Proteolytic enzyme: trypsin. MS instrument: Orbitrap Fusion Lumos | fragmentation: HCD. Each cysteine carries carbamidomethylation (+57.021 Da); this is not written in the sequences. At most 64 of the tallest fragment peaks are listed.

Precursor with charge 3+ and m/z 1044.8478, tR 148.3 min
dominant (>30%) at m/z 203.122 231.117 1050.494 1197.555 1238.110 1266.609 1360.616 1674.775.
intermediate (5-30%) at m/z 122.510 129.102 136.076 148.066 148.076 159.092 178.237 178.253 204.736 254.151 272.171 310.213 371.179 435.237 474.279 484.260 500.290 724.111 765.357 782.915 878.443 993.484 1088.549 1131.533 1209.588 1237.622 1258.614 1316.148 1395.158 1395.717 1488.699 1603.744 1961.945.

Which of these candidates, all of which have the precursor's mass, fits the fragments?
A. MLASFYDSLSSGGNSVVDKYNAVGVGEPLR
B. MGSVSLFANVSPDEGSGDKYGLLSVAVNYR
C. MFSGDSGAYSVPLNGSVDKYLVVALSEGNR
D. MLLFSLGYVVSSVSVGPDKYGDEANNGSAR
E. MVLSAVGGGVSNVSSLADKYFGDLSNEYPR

E

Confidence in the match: 0.99
Fragment ions: 1266.609 [y24++] | 1238.110 [y23++] | 231.117 [b2] | 1360.616 [y11] | 203.122 [a2] | 1197.555 [y10] | 1674.775 [y14] | 1050.494 [y9] | 1316.148 [y25++] | 1488.699 [y12] | 878.443 [y7] | 1131.533 [y20++] | 1395.158 [y27++] | 435.237 [y3] | 765.357 [y6] | 1961.945 [y17] | 1603.744 [y13] | 1209.588 [y22++] | 272.171 [y2] | 484.260 [b5-H2O] | 136.076 [imm Y]